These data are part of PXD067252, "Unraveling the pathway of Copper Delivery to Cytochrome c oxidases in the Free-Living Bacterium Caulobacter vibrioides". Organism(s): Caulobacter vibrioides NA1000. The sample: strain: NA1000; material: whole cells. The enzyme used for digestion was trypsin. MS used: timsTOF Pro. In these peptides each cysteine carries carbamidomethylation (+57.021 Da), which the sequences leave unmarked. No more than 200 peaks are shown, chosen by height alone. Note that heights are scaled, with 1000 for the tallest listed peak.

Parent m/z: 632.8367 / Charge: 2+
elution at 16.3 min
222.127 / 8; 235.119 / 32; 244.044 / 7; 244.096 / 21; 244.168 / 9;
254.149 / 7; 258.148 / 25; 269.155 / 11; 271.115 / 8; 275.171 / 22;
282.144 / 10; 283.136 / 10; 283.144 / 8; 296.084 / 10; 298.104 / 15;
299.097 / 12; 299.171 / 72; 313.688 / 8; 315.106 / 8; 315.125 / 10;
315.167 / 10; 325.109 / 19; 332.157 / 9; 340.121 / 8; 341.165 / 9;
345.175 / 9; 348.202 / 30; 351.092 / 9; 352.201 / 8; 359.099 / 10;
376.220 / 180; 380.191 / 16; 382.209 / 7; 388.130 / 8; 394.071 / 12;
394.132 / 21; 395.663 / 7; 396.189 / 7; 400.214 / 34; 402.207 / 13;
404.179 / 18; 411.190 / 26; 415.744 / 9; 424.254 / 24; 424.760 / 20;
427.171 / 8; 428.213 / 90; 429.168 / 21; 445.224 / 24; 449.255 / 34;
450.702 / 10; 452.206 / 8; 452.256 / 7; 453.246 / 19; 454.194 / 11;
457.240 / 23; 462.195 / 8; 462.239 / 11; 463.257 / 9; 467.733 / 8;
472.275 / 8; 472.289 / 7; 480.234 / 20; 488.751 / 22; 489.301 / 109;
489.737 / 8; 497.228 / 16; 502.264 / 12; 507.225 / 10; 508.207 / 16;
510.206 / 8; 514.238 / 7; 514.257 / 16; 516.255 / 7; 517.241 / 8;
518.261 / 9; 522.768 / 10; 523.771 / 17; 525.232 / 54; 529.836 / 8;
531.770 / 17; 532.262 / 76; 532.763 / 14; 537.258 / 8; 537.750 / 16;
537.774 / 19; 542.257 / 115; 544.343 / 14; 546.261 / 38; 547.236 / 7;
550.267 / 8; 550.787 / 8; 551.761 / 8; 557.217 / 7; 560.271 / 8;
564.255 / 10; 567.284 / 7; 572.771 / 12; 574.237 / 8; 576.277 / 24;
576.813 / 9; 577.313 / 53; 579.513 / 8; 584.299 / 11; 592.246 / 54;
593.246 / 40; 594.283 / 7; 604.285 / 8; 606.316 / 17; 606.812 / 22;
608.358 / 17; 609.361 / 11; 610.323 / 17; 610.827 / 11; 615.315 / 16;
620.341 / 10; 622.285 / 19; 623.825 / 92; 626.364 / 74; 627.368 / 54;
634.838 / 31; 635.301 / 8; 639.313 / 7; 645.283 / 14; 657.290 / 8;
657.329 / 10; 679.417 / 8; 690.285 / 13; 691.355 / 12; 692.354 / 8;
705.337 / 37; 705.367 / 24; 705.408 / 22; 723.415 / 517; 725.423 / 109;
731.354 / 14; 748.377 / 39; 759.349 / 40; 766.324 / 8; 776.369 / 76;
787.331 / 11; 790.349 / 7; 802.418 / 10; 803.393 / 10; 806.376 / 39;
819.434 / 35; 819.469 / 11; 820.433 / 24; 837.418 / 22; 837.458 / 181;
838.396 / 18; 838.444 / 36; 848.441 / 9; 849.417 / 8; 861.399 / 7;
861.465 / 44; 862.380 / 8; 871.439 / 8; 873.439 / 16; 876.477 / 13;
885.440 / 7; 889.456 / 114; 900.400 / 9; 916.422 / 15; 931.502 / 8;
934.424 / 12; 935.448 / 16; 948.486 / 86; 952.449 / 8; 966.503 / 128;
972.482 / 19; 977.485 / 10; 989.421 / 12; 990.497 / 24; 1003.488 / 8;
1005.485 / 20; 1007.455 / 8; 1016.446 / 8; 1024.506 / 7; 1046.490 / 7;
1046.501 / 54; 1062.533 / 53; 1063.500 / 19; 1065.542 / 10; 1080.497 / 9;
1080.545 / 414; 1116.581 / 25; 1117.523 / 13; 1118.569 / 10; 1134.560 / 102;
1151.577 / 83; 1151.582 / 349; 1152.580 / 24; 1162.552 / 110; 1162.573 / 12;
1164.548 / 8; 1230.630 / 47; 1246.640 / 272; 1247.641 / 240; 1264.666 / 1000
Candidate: LANENPHLTQK
Reliability: firm, 99%
Not ruled out: -
Modified residues: none | Formula: C54H89N17O18 | Monoisotopic mass: 1263.6571 Da | Backbone bonds with an ion: 10 of 10 | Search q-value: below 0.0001 | Protein's organism: Caulobacter vibrioides | Order not fixed by the main ion series: none
Annotated peaks: 275.17: y2; 376.22: y3; 489.30: y4; 626.36: y5; 313.69: y5²⁺; 723.42: y6; 837.46: y7; 966.50: y8; 1080.55: y9; 1151.58: y10; 299.17: b3; 428.21: b4; 542.26: b5; 639.31: b6; 776.37: b7; 889.46: b8; 445.22: b8²⁺; 990.50: b9; 1118.57: b10; 258.15: y2-NH3; 472.28: y4-NH3; 608.36: y5-H2O; 705.41: y6-H2O; 948.49: y8-H2O; 1062.53: y9-H2O; 531.77: y9-H2O²⁺; 532.26: y9-NH3²⁺; 1134.56: y10-NH3; 567.28: y10-H2O²⁺; 282.14: b3-NH3; 411.19: b4-NH3; 525.23: b5-NH3; 622.29: b6-NH3; 759.35: b7-NH3; 871.44: b8-H2O; 972.48: b9-H2O; 748.38: a7; 623.83: parent-H2O²⁺; 1264.67: parent; 235.12: int PH; 348.20: int PHL; 352.20: int HLT; 577.31: int PHLTQ; 532.76: y9-NH3²⁺ M+1; 609.36: y5-H2O M+1; 627.37: y5 M+1; 1152.58: y10 M+1